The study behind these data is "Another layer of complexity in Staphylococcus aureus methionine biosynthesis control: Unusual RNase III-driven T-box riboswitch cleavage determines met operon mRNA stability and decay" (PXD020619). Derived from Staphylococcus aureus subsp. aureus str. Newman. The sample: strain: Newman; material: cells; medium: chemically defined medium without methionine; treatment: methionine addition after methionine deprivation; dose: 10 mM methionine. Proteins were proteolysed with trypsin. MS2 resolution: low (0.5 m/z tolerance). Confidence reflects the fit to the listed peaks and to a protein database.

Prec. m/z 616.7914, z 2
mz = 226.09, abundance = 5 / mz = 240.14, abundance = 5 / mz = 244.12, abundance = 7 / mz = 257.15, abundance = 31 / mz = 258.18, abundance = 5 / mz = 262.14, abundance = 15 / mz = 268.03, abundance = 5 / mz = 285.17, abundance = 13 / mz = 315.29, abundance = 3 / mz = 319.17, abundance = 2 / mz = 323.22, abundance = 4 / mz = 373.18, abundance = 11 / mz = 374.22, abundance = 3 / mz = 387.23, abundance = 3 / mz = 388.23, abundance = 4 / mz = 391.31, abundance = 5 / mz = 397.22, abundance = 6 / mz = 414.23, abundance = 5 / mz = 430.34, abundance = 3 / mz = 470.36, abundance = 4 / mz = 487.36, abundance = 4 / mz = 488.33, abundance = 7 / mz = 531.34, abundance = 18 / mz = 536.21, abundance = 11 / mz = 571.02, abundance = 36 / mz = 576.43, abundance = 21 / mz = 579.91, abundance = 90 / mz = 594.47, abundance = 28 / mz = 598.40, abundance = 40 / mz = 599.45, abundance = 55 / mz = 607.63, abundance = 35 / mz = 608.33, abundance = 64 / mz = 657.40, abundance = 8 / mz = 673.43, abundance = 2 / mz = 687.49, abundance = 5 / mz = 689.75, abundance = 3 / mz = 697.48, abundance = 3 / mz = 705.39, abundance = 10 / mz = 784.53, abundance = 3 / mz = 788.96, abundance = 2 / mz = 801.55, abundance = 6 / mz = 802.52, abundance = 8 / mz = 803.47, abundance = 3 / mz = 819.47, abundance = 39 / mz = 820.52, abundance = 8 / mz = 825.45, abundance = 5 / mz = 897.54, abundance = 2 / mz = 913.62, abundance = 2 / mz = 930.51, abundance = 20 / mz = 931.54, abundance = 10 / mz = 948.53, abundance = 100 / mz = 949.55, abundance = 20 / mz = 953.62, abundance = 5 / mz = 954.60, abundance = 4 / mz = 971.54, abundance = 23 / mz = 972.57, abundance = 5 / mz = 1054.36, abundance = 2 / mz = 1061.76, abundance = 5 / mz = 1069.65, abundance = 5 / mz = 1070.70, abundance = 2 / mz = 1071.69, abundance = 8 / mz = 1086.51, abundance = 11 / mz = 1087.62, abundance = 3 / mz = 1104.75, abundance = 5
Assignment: [+57.0215]-NLENEGKEDK
Confidence in the match: 0.80
Measured neutral mass: 1231.568 Da
Fragment annotation:
244.12  y2-H2O
257.15  a2
262.14  y2
285.17  b2
373.18  y3-H2O
391.31  y3
397.22  b3-NH3
414.23  b3
531.34  y9^2
576.43  y5
607.63  prec-H2O^2
657.40  b5
687.49  y6-H2O
705.39  y6
802.52  y7-NH3
803.47  y7-NH3 iso1
819.47  y7
820.52  y7 iso1
825.45  b7-NH3
930.51  y8-H2O
931.54  y8-H2O iso1
948.53  y8
949.55  y8 iso1
953.62  b8-H2O
971.54  b8
972.57  b8 iso1
1086.51  b9
1087.62  b9 iso1